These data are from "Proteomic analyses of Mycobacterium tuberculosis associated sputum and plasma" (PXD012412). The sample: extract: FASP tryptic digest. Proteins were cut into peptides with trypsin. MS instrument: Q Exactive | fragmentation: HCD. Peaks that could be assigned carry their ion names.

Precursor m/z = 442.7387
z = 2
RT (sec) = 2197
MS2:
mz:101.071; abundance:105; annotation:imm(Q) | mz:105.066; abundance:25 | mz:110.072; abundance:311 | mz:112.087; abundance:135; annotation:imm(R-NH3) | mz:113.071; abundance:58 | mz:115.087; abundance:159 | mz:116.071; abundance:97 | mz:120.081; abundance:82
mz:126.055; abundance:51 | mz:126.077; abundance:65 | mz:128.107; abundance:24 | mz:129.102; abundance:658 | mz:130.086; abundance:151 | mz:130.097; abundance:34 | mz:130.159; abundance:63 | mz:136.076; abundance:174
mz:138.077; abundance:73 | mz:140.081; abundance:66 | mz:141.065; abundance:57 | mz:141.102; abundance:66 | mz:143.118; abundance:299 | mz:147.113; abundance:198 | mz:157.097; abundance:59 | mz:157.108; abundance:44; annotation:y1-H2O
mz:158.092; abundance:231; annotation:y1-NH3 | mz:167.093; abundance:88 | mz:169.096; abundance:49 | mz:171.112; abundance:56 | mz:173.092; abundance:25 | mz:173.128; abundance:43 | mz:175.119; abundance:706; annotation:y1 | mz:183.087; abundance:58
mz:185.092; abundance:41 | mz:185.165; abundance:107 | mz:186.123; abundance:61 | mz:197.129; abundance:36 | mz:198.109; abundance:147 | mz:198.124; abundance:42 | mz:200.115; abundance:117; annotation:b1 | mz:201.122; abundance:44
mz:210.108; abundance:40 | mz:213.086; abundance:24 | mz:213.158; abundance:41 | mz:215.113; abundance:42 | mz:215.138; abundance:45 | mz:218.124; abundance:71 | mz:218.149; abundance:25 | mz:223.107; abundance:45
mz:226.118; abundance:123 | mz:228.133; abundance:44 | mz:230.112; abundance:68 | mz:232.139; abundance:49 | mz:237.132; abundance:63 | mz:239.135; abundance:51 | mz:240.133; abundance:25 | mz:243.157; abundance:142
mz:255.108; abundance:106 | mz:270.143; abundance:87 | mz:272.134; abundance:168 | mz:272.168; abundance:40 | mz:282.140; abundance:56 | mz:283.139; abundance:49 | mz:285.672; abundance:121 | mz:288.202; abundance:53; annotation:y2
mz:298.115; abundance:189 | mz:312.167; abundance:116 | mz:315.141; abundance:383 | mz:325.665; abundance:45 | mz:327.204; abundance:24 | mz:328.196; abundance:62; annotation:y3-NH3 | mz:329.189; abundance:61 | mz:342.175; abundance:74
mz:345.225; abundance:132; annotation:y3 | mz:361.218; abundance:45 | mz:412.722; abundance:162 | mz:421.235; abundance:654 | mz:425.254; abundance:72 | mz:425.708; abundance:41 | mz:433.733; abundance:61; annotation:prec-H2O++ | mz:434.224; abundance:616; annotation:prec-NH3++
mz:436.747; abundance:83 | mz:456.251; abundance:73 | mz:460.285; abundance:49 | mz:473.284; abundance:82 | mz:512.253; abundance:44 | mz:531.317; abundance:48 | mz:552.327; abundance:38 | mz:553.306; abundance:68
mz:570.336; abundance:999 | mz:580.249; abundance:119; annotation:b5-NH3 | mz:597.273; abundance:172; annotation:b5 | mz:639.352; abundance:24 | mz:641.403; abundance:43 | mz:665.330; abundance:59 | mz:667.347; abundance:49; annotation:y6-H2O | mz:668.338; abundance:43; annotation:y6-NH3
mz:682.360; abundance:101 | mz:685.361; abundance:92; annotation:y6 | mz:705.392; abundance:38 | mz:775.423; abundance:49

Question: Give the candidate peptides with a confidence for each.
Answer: [+43.0058]-RPQDGLR, high, 85%

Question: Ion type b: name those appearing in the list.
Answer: b1 and b5.